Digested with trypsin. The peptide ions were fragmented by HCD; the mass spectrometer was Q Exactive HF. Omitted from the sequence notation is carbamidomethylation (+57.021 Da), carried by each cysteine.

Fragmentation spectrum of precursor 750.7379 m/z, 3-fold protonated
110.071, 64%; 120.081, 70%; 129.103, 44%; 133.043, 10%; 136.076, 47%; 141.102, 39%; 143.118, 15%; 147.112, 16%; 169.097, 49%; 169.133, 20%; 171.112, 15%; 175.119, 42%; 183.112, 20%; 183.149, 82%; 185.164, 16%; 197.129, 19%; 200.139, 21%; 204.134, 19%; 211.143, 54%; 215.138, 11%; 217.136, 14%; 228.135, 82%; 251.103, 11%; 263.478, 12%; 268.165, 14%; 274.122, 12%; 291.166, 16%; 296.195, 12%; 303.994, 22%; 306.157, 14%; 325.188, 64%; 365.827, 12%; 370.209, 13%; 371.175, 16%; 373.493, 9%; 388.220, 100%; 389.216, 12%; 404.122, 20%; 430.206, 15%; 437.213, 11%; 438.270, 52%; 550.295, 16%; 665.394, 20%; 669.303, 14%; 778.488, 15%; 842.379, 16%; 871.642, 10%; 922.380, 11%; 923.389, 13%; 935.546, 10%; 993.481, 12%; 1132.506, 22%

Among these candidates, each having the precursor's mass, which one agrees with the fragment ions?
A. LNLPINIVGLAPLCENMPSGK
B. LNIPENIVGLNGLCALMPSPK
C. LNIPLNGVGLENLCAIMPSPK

A = LNLPINIVGLAPLCENMPSGK. Match counts for b and y ions: 10 for A, 3 for B and 4 for C.

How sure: firm, 98%
Fragment assignments:
* 129.103 = y1-H2O
* 133.043 = immonium C(cam)
* 147.112 = y1
* 200.139 = a2
* 204.134 = y2
* 228.135 = b2
* 291.166 = y3
* 325.188 = internal NLP
* 370.209 = y4-H2O
* 371.175 = internal PLC
* 388.220 = y4
* 404.122 = internal CEN
* 438.270 = b4
* 665.394 = b6
* 778.488 = b7
* 922.380 = y8
* 1132.506 = y10